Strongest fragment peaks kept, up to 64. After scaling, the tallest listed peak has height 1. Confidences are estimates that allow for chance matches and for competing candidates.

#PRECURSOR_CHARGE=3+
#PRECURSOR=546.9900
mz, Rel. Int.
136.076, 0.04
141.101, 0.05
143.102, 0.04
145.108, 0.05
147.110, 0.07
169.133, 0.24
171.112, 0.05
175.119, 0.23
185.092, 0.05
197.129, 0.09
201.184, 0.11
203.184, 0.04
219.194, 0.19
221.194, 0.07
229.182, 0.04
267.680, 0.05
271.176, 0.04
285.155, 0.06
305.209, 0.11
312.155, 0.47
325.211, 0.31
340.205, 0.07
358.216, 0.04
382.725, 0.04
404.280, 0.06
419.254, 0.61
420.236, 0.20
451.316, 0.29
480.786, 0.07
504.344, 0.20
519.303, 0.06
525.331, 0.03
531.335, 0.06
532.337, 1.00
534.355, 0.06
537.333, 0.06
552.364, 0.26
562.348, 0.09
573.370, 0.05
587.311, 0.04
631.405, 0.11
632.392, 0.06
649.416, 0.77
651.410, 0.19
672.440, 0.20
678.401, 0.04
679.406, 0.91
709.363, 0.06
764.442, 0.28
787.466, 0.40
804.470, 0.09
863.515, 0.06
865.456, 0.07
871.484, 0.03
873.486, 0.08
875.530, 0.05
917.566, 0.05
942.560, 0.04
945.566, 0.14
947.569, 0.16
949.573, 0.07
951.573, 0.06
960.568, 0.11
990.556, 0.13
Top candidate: [+304.2054]-NLFPVDPTK[+304.2054], very high, 99%
Mods: an iTRAQ 8-plex tag on the N-terminus and an iTRAQ 8-plex tag on K9; Elemental formula: C62[13C]14H123N17[15N]2O20; Theoretical neutral mass: 1637.9602 Da; Bond coverage: 8 of 8; Protein match: Uncharacterized protein (PHATRDRAFT_32471, B7FRR7); Position in protein: 94-102; Organism: Phaeodactylum tricornutum; Measured neutral mass: 1637.948 Da
Fragment matches: 169.133 PV-28 internal; 197.129 PV internal; 267.680 y2-18^2; 305.209 cleaved tag; 312.155 PVD internal; 325.211 y3^2; 382.725 y4^2; 419.254 b1; 451.316 y1; 480.786 y6^2; 504.344 a2; 532.337 b2; 534.355 y2-18; 552.364 y2; 631.405 y3-18; 632.392 y3-17; 649.416 y3; 651.410 a3; 679.406 b3; 764.442 y4; 863.515 y5; 875.530 b5; 942.560 y6-18; 960.568 y6; 990.556 b6

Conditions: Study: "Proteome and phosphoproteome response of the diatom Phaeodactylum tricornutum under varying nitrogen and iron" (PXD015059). Species of origin: Phaeodactylum tricornutum. Sample details: material: cells. The protease used was trypsin. Mass spectrometer used: LTQ Orbitrap Velos.